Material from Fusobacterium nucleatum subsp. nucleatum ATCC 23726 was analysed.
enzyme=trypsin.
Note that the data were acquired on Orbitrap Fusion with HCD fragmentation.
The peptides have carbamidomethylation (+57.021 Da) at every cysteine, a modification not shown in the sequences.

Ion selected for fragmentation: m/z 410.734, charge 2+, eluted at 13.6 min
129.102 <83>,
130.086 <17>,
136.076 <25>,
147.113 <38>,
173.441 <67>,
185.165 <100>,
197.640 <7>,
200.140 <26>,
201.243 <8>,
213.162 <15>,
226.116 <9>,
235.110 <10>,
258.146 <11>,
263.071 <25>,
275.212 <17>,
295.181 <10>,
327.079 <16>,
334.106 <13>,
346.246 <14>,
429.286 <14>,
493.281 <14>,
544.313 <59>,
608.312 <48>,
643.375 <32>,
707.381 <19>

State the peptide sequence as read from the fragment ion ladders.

The precursor, m/z 410.734 with charge state 2+, has neutral mass 819.453 Da.

Here is the y series, read from the C-terminus and starting from water plus a proton (19.018):
y1 147.113: +128.095 = K
y2 275.212: +128.099 = K
y3 346.246: +71.034 = A
y4 493.281: +147.035 = M(+15.99)
y5 608.312: +115.031 = D
y6 707.381: +99.069 = V
Beyond the last y ion, up to the whole peptide (MH+): 113.08 = L/I

Match: LVDM[+15.9949]AKK, calculated mass 819.452 Da. The ladders do not distinguish L from I.

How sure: high
Annotation:
- y1 +K, 147.113
- y2 +K, 275.212
- y3 +A, 346.246
- y4 +M[+15.9949], 493.281
- y5 +D, 608.312
- y6 +V, 707.381
- b2 +LV, 213.162
- y1-H2O, 129.102
- y1-NH3, 130.086
- y4-CH4SO, 429.286
- y5-CH4SO, 544.313
- a2, 185.165
- int. AK, 200.140
- int. DM[+15.9949], 263.071
- int. DM[+15.9949]A, 334.106